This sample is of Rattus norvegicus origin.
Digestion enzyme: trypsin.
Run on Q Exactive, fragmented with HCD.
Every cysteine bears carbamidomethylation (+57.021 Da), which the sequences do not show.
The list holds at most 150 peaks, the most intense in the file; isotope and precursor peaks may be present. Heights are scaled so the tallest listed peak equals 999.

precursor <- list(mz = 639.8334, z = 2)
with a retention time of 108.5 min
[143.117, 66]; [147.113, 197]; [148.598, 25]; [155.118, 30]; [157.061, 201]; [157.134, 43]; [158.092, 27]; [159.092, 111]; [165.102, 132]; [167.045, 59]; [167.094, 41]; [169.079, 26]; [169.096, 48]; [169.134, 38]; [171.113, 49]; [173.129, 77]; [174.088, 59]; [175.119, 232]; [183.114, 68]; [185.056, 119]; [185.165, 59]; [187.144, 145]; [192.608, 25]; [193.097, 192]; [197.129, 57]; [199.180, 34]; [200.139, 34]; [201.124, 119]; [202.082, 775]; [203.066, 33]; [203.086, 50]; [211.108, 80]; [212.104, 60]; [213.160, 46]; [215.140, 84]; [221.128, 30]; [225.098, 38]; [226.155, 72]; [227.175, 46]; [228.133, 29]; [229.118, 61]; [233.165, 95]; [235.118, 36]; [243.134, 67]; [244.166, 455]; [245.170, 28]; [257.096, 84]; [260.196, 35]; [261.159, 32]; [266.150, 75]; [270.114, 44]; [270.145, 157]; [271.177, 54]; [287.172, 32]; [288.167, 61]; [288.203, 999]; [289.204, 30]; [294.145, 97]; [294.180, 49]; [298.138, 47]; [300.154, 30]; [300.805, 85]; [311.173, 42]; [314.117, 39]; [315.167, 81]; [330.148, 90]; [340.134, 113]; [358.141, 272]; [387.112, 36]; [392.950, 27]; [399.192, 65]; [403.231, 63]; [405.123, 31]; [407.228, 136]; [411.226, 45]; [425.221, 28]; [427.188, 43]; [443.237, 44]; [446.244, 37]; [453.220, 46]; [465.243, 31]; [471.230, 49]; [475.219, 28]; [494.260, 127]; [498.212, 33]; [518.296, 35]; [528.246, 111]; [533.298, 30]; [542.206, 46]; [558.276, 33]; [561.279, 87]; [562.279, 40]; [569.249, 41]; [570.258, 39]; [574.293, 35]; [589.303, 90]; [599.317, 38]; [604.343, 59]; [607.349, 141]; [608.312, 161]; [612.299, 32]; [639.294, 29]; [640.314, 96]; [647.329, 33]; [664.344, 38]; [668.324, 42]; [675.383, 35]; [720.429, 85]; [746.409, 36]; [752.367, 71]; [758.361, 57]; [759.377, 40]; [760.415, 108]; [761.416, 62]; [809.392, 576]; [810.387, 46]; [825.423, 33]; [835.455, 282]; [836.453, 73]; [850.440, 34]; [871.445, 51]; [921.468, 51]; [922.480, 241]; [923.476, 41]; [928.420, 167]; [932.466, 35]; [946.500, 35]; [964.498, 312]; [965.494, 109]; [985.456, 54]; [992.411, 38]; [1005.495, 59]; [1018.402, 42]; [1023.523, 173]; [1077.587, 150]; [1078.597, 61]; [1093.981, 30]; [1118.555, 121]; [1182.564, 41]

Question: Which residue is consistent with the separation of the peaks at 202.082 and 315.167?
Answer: The peaks are 113.085 apart, matching leucine or isoleucine (L/I) with residue mass 113.084.

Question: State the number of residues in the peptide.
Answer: 11 residues long.

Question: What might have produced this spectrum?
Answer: SNLEDILSYPK
How sure: confident, 99%

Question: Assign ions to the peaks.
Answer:
mz,ion
147.11,y1
244.17,y2
407.23,y3
494.26,y4
607.35,y5
720.43,y6
835.46,y7
964.50,y8
1077.59,y9
202.08,b2
315.17,b3
226.16,y2-18
185.06,b2-17
298.14,b3-17
542.21,b5-17
174.09,a2
287.17,a3
203.09,b2 isotope
245.17,y2 isotope
836.45,y7 isotope
965.49,y8 isotope
1078.60,y9 isotope

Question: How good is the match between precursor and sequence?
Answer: The m/z calculates to 639.8324, so the error is +1.5 ppm.

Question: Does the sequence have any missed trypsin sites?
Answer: Missed sites: 0.

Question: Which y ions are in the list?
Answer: y1, y2, y3, y4, y5, y6, y7, y8 and y9.

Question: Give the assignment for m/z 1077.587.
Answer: What appears at m/z 1077.587 is y9, namely the last 9 residues (LEDILSYPK), charge 1+.